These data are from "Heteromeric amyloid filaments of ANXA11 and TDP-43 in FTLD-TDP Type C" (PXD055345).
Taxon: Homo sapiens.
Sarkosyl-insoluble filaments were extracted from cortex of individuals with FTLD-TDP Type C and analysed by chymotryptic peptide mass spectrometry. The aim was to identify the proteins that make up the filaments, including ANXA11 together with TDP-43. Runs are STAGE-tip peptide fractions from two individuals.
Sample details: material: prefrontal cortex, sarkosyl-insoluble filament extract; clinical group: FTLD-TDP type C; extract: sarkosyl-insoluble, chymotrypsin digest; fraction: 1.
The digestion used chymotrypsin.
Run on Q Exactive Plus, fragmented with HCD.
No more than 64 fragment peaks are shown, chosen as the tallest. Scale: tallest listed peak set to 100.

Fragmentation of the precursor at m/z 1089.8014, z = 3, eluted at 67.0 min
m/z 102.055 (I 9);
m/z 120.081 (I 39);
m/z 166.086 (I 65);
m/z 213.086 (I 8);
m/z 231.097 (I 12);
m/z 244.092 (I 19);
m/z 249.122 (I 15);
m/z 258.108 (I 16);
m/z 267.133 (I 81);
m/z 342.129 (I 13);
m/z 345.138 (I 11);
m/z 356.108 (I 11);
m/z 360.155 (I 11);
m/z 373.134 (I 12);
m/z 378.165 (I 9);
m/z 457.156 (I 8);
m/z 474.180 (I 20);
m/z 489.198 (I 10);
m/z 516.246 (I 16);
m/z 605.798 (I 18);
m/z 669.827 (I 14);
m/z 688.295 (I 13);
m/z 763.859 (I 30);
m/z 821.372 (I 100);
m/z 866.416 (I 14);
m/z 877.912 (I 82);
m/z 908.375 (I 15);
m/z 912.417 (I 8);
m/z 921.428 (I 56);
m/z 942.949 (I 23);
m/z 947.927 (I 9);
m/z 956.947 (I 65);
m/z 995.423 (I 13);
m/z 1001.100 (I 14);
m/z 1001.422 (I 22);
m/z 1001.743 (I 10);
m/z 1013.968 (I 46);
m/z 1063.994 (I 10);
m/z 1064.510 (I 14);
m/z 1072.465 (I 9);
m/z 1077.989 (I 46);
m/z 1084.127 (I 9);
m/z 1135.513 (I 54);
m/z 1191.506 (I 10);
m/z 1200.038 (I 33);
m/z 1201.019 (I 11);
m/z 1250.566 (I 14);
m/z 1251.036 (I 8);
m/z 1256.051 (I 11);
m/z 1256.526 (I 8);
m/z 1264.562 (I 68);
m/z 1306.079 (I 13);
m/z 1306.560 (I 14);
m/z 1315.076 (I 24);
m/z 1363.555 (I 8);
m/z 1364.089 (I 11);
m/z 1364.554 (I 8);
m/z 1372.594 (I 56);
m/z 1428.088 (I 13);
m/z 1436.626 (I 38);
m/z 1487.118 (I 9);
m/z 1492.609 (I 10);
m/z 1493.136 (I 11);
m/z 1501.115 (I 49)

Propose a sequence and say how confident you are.
[-17.0265]-QAANERNVSTRQGMDLSANQDEETDQETF [0.99]

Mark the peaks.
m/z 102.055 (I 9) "imm(E)";
m/z 120.081 (I 39) "imm(F)";
m/z 166.086 (I 65) "y1";
m/z 213.086 (I 8) "internal ET-H2O";
m/z 231.097 (I 12) "internal ET";
m/z 244.092 (I 19) "internal NE";
m/z 249.122 (I 15) "y2-H2O";
m/z 258.108 (I 16) "internal QE";
m/z 267.133 (I 81) "y2";
m/z 342.129 (I 13) "?";
m/z 345.138 (I 11) "internal TDQ";
m/z 356.108 (I 11) "?";
m/z 360.155 (I 11) "internal MDL";
m/z 373.134 (I 12) "internal QDE";
m/z 378.165 (I 9) "y3-H2O";
m/z 457.156 (I 8) "?";
m/z 474.180 (I 20) "internal ETDQ";
m/z 489.198 (I 10) "?";
m/z 516.246 (I 16) "?";
m/z 605.798 (I 18) "b11++";
m/z 669.827 (I 14) "b12++";
m/z 688.295 (I 13) "?";
m/z 763.859 (I 30) "b14++";
m/z 821.372 (I 100) "b15++";
m/z 866.416 (I 14) "b8";
m/z 877.912 (I 82) "b16++";
m/z 908.375 (I 15) "?";
m/z 912.417 (I 8) "b17-H2O++";
m/z 921.428 (I 56) "b17++";
m/z 942.949 (I 23) "?";
m/z 947.927 (I 9) "?";
m/z 956.947 (I 65) "b18++";
m/z 995.423 (I 13) "?";
m/z 1001.100 (I 14) "?";
m/z 1001.422 (I 22) "?";
m/z 1001.743 (I 10) "?";
m/z 1013.968 (I 46) "b19++";
m/z 1063.994 (I 10) "?";
m/z 1064.510 (I 14) "?";
m/z 1072.465 (I 9) "?";
m/z 1077.989 (I 46) "b20++";
m/z 1084.127 (I 9) "parent-NH3+++";
m/z 1135.513 (I 54) "b21++";
m/z 1191.506 (I 10) "?";
m/z 1200.038 (I 33) "b22++";
m/z 1201.019 (I 11) "?";
m/z 1250.566 (I 14) "?";
m/z 1251.036 (I 8) "y22++";
m/z 1256.051 (I 11) "b23-NH3++";
m/z 1256.526 (I 8) "?";
m/z 1264.562 (I 68) "b23++";
m/z 1306.079 (I 13) "b24-H2O++";
m/z 1306.560 (I 14) "b24-NH3++";
m/z 1315.076 (I 24) "b24++";
m/z 1363.555 (I 8) "?";
m/z 1364.089 (I 11) "b25-NH3++";
m/z 1364.554 (I 8) "?";
m/z 1372.594 (I 56) "b25++";
m/z 1428.088 (I 13) "?";
m/z 1436.626 (I 38) "b26++";
m/z 1487.118 (I 9) "?";
m/z 1492.609 (I 10) "?";
m/z 1493.136 (I 11) "?";
m/z 1501.115 (I 49) "?"

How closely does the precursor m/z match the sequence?
Taking 1089.8079 as the calculated m/z, the error equals -5.9 ppm.

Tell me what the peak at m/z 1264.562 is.
For m/z 1264.562, the assignment is b23++: the first 23 residues (QAANERNVSTRQGMDLSANQDEE), charge 2+.

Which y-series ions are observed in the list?
y1, y2 and y22.

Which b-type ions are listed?
b8, b11, b12, b14, b15, b16, b17, b18, b19, b20, b21, b22, b23, b24, b25 and b26.